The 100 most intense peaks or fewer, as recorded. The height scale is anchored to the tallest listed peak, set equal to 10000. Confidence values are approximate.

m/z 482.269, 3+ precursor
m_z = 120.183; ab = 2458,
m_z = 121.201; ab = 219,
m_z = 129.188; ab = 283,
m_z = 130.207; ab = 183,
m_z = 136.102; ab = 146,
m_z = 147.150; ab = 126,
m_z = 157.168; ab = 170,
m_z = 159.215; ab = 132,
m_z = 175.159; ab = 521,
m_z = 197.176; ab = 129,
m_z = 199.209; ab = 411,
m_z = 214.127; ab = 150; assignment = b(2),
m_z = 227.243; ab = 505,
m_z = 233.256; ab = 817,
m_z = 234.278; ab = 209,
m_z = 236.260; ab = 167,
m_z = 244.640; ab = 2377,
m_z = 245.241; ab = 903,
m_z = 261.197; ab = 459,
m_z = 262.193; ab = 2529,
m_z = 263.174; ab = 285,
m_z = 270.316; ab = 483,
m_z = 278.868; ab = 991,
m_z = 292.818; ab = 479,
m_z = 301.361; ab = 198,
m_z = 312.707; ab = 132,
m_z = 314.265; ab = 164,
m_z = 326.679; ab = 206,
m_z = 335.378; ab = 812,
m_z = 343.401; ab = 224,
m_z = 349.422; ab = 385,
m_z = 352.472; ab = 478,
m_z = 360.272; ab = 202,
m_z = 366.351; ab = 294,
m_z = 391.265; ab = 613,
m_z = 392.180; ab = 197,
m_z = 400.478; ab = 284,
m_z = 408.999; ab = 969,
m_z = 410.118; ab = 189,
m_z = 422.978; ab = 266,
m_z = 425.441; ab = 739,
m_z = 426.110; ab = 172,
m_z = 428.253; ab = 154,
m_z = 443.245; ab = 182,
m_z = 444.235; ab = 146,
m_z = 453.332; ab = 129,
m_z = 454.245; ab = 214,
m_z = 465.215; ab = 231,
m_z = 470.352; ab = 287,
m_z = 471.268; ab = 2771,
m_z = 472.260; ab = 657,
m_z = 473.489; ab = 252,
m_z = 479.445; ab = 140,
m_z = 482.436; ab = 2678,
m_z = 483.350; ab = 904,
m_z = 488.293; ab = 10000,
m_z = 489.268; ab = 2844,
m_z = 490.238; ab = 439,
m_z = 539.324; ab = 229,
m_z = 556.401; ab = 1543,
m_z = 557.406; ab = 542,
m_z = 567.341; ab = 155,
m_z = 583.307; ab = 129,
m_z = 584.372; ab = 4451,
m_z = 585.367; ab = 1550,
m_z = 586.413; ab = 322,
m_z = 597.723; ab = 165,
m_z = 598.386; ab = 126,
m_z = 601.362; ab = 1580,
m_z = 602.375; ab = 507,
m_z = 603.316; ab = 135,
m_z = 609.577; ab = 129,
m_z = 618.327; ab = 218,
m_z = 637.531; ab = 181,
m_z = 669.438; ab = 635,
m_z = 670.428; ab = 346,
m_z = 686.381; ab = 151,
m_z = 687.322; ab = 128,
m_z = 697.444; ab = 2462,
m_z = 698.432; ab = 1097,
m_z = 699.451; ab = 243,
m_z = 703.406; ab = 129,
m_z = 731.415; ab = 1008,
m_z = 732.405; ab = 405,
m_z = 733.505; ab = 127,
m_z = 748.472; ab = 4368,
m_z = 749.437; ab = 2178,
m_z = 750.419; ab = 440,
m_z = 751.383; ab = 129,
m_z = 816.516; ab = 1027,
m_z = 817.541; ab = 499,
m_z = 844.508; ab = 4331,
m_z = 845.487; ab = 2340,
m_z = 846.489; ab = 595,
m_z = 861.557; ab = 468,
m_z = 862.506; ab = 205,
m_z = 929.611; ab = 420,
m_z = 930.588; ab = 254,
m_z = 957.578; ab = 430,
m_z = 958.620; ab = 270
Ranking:
1. GREQIIFIPESR 0.60
Neutral mass: 1443.785 Da

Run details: Sample details: run type: standard. Precursor fragmentation: HCD. Material: synthetic peptides.